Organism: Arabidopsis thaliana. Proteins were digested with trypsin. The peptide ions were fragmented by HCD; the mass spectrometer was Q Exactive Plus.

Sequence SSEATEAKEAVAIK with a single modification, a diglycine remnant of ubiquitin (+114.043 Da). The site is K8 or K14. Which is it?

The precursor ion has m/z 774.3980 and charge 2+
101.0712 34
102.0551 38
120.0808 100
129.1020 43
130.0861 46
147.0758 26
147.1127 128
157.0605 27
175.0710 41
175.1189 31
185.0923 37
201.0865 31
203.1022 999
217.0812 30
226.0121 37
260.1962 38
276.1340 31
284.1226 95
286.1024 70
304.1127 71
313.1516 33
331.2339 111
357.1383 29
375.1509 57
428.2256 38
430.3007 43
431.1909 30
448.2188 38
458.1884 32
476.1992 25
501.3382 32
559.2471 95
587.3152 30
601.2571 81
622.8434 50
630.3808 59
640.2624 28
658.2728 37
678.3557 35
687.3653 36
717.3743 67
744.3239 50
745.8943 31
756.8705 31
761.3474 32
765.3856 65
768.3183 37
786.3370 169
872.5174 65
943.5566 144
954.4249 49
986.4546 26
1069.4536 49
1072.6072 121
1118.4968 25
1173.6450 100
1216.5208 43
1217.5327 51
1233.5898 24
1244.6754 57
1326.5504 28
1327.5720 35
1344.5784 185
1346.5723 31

Localized to K8: SSEATEAK[+114.0429]EAVAIK. It is K8, and not K14, that fits y1 at 147.1127, y3 at 331.2339 and y6 at 630.3808.

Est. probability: 99%
Ion assignments: 102.06: Imm-E | 129.10: y1-H2O | 130.09: y1-NH3 | 147.08: a2 | 147.11: y1 | 157.06: b2-H2O | 175.07: b2 | 260.20: y2 | 286.10: b3-H2O | 304.11: b3 | 331.23: y3 | 357.14: b4-H2O | 375.15: b4 | 430.30: y4 | 458.19: b5-H2O | 476.20: b5 | 501.34: y5 | 622.84: y11++ | 630.38: y6 | 658.27: b7-H2O | 678.36: y12-H2O++ | 687.37: y12++ | 765.39: prec-H2O++ | 872.52: y7 | 943.56: y8 | 1072.61: y9 | 1118.50: b10 | 1173.65: y10 | 1244.68: y11